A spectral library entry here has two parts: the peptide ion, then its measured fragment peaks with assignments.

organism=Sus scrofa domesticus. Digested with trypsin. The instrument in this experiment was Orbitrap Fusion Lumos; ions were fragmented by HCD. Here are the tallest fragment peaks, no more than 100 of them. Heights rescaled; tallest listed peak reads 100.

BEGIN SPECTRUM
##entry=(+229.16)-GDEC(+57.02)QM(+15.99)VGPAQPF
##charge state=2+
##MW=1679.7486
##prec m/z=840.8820
peak_mz	int	annotation
110.071	14
120.081	5	F immonium
136.075	8
138.055	9
141.102	7
155.081	13
158.092	3
166.086	6	y1
169.097	7
169.133	3
171.076	5
173.149	6
175.119	14
175.156	4
176.159	10
181.097	7
181.594	5
185.092	3
186.124	5
186.153	4
188.159	10
188.166	3
198.123	3
208.108	3
209.092	5
213.087	3
217.082	3
226.118	12	internal-GPA
227.102	3
230.170	100	whole tag
230.176	6
243.145	8
248.180	8
254.150	3	internal-VGP
263.139	33	y2
272.171	8
273.212	5
287.191	5	b1
288.203	5
297.155	9	internal-PAQ
300.645	3
301.207	5
301.243	2
315.259	8
329.239	3
330.234	3
331.218	4
341.145	3
343.254	10
354.177	4	internal-GPAQ
358.229	4
359.212	4
362.206	3
364.674	4
373.187	7	y3-H2O
376.276	26
390.200	5
402.218	19	b2
447.314	4
450.689	3
451.697	11
471.313	3
472.297	5
473.255	4
473.329	5
474.691	4
478.721	5
483.697	10
487.234	7
489.360	3
503.266	6	a3
504.244	4
530.278	3
531.261	21	b3
544.330	3
548.287	6
559.292	3	y5
572.324	4
599.372	3
600.283	6
604.781	3
656.346	3
657.375	3
663.297	14	a4
691.292	18	b4
708.318	11
728.341	4
734.334	6
791.355	30	a5
819.350	61	b5
858.395	3
874.391	8
902.387	42	b6-CH4SO
966.385	19	b6
973.458	9
1001.454	12	b7-CH4SO
1058.476	20	b8-CH4SO
1065.453	5	b7
1122.473	6	b8
1198.565	4
END SPECTRUM
Estimated confidence: very strong

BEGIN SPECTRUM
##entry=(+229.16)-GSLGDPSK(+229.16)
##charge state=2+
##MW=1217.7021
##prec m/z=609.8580
peak_mz	int	annotation
110.071	8
136.075	4
158.092	2
158.136	2
171.076	3
173.149	4
175.119	7
175.156	4
176.159	5
176.166	2
181.593	7
185.056	2
186.152	4
188.159	9
195.112	2
199.107	3
217.081	2
218.149	2
221.084	3
227.102	3
229.166	3
230.170	93	whole tag
230.176	6
247.196	4
248.180	5
256.139	2
259.196	3	a1
273.212	4
285.009	4
287.191	10	b1
299.061	2
301.207	4
313.243	4
317.201	3
324.154	3
330.270	3
331.216	2
342.129	2
344.213	4
345.197	8
346.229	8	a2
355.069	6
374.223	15	b2
376.275	43	y1
388.239	5
402.234	4
403.232	3
405.244	2
406.241	2
418.995	2
428.768	2
433.297	2
439.182	2
442.213	13
457.156	3
459.312	8	a3
460.224	85
463.307	9	y2
469.297	5	b3-H2O
473.292	3
473.328	4
487.307	9	b3
490.318	14
513.287	4
538.793	2
542.349	3	y3-H2O
544.329	11	b4
549.302	2
554.208	2
557.276	75
560.360	99	y3
562.339	3
587.371	12
588.318	3
600.854	2	precursor-H2O++
601.350	3	precursor-NH3++
603.365	3
619.360	5
641.346	3	b5-H2O
658.356	2	y4-NH3
659.355	100	b5
675.388	2	y4
732.407	6	y5
734.388	4
744.408	2
843.437	3	b7
845.489	3	y6
849.413	4
850.417	4
852.423	2
861.448	5
932.521	2	y7
979.462	3
989.546	5
1043.562	2
1060.584	18
1063.592	7
1064.585	9
1075.504	2
1076.510	7
END SPECTRUM
Estimated confidence: very strong